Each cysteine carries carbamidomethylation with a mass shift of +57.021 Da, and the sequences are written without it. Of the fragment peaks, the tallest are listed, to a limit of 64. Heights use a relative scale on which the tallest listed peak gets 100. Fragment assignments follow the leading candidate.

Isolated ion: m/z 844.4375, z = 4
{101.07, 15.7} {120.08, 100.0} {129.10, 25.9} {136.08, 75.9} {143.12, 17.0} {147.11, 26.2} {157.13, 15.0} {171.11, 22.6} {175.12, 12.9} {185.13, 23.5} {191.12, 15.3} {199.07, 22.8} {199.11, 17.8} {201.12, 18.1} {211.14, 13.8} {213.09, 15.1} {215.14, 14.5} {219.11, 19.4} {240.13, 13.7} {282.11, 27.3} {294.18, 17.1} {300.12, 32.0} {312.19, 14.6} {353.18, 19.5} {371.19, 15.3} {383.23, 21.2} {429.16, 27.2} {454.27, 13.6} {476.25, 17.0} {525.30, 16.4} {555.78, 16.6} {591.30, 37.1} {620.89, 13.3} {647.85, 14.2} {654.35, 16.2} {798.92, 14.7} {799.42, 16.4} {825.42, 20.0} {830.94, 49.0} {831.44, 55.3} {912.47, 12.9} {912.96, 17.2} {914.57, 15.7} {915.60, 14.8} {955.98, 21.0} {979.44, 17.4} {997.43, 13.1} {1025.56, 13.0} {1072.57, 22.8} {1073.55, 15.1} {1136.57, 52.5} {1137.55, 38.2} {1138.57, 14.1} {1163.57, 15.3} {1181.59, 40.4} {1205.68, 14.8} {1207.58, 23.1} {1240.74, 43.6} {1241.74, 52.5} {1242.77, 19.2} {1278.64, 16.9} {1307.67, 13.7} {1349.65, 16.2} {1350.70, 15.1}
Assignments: y1 +K = 147.11 | y9 = 1136.57 | y10 +A = 1207.58 | y11 +A = 1278.64 | y12 +A = 1349.65 | y15^2 +PTL = 830.94 | y16^2 +Y = 912.47 | y17^2 +S = 955.98 | b2 +FA = 219.11 | b5 +SGI = 476.25 | b12 = 1181.59 | y1-H2O = 129.10 | b10-H2O = 979.44 | b12-H2O = 1163.57 | a2 = 191.12 | internal PTLA = 383.23 | internal PTLAAA = 525.30 | Imm-F = 120.08 | Imm-Y = 136.08 | y15^2 iso1 = 831.44
ID: FASGISM[Oxidation]VTSLALAVSYPTLAAAPHM[Oxidation]FINAYK
Confidence: high, 90%
Not ruled out: none in contention
Modified residues: oxidation on M7 and oxidation on M26
Mass error: +3.5 ppm
Matched intensity: 43%

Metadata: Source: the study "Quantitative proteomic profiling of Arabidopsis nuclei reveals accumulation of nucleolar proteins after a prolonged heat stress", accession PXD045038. The sample material stems from Arabidopsis thaliana. Conditions of this sample: strain: Col-0; material: seedling nuclei; time: 15-day-old seedlings; medium: MS medium with 1% sucrose; extract: nuclear protein extract. Enzyme: trypsin. Instrument used: Q Exactive Plus.